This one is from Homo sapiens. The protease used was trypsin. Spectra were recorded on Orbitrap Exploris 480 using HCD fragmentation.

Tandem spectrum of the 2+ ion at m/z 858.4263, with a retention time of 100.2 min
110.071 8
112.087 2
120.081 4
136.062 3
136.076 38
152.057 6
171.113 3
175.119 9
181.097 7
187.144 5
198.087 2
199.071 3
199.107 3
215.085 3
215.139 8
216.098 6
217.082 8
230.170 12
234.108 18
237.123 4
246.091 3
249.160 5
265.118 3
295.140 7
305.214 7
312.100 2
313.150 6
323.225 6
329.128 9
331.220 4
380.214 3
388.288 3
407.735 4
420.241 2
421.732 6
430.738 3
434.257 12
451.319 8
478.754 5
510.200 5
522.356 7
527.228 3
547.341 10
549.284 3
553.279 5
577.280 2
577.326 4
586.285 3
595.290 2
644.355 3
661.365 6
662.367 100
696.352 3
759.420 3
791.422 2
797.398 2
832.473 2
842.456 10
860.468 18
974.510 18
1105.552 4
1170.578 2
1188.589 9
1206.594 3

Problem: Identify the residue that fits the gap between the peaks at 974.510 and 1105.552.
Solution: Gap 131.042: methionine (M), residue mass 131.040.

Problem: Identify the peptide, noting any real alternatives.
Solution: [+304.2071]-ELDPTNMTYITN
Match confidence: 99%

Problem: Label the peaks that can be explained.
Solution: 662.37 = b3+; 136.08 = Y immonium; 234.11 = y2+; 974.51 = b6+; 860.47 = b5+; 434.26 = b1+; 547.34 = b2+; 842.46 = b5-H2O+; 1188.59 = b8-H2O+; 215.14 = int IT; 217.08 = y2-NH3+; 181.10 = int PT-H2O; 295.14 = int PTN-H2O; 305.21 = intact tag; 313.15 = int PTN; 216.10 = y2-H2O+; 187.14 = int IT-CO; 510.20 = int NMTY; 1105.55 = b7+; 237.12 = int TY-CO; 265.12 = int TY; 171.11 = int PT-CO; 1206.59 = b8+; 759.42 = b4+; 246.09 = int NM; 644.36 = b3-H2O+; 199.11 = int PT; 832.47 = a5+

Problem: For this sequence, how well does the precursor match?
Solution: Calculation gives m/z 858.4277, hence an error of -1.6 ppm.

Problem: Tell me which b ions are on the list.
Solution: b1, b2, b3, b4, b5, b6, b7 and b8.

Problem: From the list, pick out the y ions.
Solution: y2.

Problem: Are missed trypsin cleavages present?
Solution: Zero missed sites.